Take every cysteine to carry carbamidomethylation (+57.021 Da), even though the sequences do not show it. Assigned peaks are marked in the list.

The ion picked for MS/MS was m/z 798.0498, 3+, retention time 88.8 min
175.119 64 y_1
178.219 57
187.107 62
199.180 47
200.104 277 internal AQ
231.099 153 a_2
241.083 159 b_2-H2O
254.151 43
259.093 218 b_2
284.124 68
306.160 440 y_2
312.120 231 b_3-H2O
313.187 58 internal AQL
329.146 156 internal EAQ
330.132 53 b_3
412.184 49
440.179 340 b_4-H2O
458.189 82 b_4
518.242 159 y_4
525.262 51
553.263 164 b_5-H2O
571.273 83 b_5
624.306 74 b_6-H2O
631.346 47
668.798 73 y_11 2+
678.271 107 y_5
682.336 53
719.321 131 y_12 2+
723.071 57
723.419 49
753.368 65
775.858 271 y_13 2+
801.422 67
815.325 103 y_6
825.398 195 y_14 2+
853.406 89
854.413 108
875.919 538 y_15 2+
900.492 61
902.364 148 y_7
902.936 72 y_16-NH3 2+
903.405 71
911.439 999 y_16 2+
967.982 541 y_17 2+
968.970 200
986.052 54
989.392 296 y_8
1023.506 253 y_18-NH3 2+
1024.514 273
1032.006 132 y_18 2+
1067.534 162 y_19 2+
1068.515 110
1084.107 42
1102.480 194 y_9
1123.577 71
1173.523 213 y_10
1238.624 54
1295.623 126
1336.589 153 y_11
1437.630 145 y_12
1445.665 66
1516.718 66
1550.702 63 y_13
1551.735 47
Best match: EEAQLATVLTYALSSHCPDMR (very strong)
Elemental formula: C101H162N28O35S2
Calculated monoisotopic mass: 2391.1199 Da
Mass error: +3.2 ppm
Matched intensity: 78%
Cleavages seen: 18 of 20
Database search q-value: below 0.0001
Precursor neutral mass: 2391.128 Da
Stretches of unproven order: P18-D19

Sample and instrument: Proteolytic enzyme: trypsin. Fragmentation was carried out by HCD, with Orbitrap Fusion Lumos as the instrument.